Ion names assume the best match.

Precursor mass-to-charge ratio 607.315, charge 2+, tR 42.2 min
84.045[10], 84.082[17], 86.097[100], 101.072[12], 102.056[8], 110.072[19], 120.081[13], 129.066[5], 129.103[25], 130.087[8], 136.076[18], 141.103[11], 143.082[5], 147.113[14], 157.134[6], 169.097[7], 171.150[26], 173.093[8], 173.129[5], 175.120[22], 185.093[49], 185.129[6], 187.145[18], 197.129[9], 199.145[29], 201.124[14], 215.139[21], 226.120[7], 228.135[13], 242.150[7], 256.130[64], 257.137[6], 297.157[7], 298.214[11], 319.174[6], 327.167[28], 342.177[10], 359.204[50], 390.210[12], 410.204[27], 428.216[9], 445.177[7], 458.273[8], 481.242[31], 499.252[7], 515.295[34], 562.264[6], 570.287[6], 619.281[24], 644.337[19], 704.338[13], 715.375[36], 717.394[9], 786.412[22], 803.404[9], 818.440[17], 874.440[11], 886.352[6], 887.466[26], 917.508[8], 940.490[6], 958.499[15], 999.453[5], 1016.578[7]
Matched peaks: y1 +R 175.120 | y3 +PS 359.204 | y4 +V 458.273 | y5 +G 515.295 | y6 +E 644.337 | y7 +A 715.375 | y8 +A 786.412 | y9 +T 887.466 | y10 +A 958.499 | b2 +[Acetyl]-AA 185.093 | b3 +A 256.130 | b4 +A 327.167 | b5 +T 428.216 | b6 +A 499.252 | b7 +A 570.287 | y3-NH3 342.177 | y10-H2O 940.490 | b5-H2O 410.204 | b6-H2O 481.242 | a3 228.135 | internal-AA 143.082 | internal-AT 173.093 | internal-VP 197.129 | Imm-E-H2O 84.045 | Imm-E 102.056
Shortlist: {"[Acetyl]-AAAATAAEGVPSR": "99%"}
Modifications: acetylation on the N-terminus
Calculated mass: 1212.6099 Da
From protein: SH3KBP1-binding protein 1 (SHKBP1, Q8TBC3)
Residues: 2-14
Measured neutral mass: 1212.615 Da
Residues the ladder does not order: A1-A2, P11-S12
Probably mixed in: VVVVTGANTGIGK [z=2] - y1 147.113 | b2 199.145 | b3 298.214 | y8 717.394 | y9 818.440 | y10 917.508 | y11 1016.578

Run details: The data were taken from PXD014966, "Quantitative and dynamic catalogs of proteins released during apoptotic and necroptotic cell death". Species of origin: Homo sapiens. Sample details: time: 1 h; method: label-free. The sample was digested using trypsin. MS2 fragmentation method: HCD.